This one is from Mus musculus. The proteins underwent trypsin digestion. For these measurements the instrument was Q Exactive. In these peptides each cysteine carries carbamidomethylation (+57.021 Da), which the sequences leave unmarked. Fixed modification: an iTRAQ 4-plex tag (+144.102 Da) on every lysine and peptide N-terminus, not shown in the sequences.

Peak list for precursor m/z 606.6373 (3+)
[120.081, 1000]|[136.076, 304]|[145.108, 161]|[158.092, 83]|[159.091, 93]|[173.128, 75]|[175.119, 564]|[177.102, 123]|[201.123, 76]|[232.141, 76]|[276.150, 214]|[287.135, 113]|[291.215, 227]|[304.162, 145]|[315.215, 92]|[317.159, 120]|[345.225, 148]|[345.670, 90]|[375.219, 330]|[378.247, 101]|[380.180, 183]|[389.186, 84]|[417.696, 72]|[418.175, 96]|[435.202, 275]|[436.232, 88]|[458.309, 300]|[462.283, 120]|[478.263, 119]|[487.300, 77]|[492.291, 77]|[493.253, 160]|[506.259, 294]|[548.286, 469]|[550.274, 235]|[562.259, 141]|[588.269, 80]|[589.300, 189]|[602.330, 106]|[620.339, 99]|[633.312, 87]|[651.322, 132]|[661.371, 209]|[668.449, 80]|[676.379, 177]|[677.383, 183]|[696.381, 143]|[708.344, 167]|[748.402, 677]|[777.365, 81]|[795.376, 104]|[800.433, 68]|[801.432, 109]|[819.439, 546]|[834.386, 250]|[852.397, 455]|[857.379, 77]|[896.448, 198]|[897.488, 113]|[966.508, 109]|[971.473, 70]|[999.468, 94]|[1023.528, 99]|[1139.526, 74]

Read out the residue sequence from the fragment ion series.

Precursor neutral mass is 1816.890 Da (m/z 606.6373, charge state 3+).

Starting from water plus a proton (19.018), the y series reads from the C-terminus:
y1 175.119: +156.101 = R
y2 304.162: +129.043 = E
y3 435.202: +131.040 = M
y4 548.286: +113.084 = L/I
y5 661.371: +113.085 = L/I
y6 748.402: +87.031 = S
y7 819.439: +71.037 = A
y8 966.508: +147.069 = F
y9 1023.528: +57.020 = G
The gap from the last y ion to the whole peptide (MH+) is 794.37, which corresponds to a gap, left open

Series: b; read from: N-terminus; start: a proton (1.007):
b1 232.141: +231.134 = S with the terminal +144.10
b3 436.232: +204.091 = a gap that fits F + G (order open)
b4 493.253: +57.021 = G
b5 550.274: +57.021 = G
b6 651.322: +101.048 = T
b7 708.344: +57.022 = G
b8 795.376: +87.032 = S
b9 852.397: +57.021 = G
b10 999.468: +147.071 = F

The steps fix S<gap 204.091>GGTGSGFASLLMER, where a mass stands for residues that they leave open. Leu and Ile weigh the same, so both are written L.

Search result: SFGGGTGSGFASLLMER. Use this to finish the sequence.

FG accounts for the 204.091 gap (calc. 204.090).
Calculated mass 1816.890 Da; observed 1816.890 Da.

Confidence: 99%
Ion assignments:
120.08 immonium F
145.11 whole tag
158.09 y1-NH3
173.13 internal-SL-CO
175.12 y1
201.12 internal-SL
232.14 b1
287.14 y2-NH3
304.16 y2
418.18 y3-NH3
435.20 y3
436.23 b3
493.25 b4
548.29 y4
550.27 b5
633.31 b6-H2O
651.32 b6
661.37 y5
708.34 b7
748.40 y6
777.37 b8-H2O
795.38 b8
801.43 y7-H2O
819.44 y7
834.39 b9-H2O
852.40 b9
966.51 y8
971.47 a10
999.47 b10
1023.53 y9
1139.53 b12-H2O